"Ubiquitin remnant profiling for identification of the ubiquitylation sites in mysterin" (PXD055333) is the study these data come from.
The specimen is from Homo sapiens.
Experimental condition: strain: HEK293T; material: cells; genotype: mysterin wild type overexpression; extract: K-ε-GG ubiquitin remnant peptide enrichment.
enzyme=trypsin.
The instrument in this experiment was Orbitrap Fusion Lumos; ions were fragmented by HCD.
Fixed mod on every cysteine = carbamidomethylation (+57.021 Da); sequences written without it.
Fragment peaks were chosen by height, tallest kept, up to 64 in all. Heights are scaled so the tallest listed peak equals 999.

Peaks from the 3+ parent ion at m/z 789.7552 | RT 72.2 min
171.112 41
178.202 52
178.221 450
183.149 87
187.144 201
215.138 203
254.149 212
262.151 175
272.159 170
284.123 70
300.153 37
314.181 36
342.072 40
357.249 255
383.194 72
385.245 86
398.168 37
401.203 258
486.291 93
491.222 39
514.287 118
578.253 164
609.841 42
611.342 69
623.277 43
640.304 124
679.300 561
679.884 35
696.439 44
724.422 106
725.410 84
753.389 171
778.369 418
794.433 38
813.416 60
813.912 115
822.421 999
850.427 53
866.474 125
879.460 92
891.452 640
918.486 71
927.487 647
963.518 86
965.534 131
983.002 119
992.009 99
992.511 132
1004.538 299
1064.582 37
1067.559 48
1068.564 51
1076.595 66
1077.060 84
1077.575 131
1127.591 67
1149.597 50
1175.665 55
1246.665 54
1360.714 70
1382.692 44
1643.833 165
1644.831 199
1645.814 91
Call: ITGIEPLPGENK[+114.0429]ILVTSNDSR (confidence 99%)
Chemical formula: C101H171N29O36
Calculated monoisotopic mass: 2366.2442 Da
Mass error: -0.2 ppm
Backbone bonds with an ion: 16 of 20
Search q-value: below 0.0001
Protein's organism: Homo sapiens
Peak identities:
171.112 41 GI internal
178.202 52 none
178.221 450 none
183.149 87 none
187.144 201 a2
215.138 203 b2
254.149 212 b3-H2O
262.151 175 y2
272.159 170 b3
284.123 70 PGE internal
300.153 37 GIE internal
314.181 36 none
342.072 40 none
357.249 255 a4
383.194 72 none
385.245 86 b4
398.168 37 PGEN internal
401.203 258 TGIE internal
486.291 93 a5
491.222 39 y4
514.287 118 b5
578.253 164 y5
609.841 42 none
611.342 69 b6
623.277 43 none
640.304 124 PGENK[+114.0429] internal
679.300 561 y6
679.884 35 none
696.439 44 none
724.422 106 b7
725.410 84 none
753.389 171 PGENK[+114.0429]I internal
778.369 418 y7
794.433 38 none
813.416 60 y14-H2O++
813.912 115 y14-NH3++
822.421 999 y14++
850.427 53 none
866.474 125 none
879.460 92 none
891.452 640 y8
918.486 71 y16-H2O++
927.487 647 y16++
963.518 86 none
965.534 131 none
983.002 119 y17-H2O++
992.009 99 y17++
992.511 132 y17++ M+1
1004.538 299 y9
1064.582 37 none
1067.559 48 none
1068.564 51 none
1076.595 66 none
1077.060 84 y19++
1077.575 131 none
1127.591 67 y20++
1149.597 50 none
1175.665 55 none
1246.665 54 y10
1360.714 70 y11
1382.692 44 none
1643.833 165 y14
1644.831 199 y14 M+1
1645.814 91 none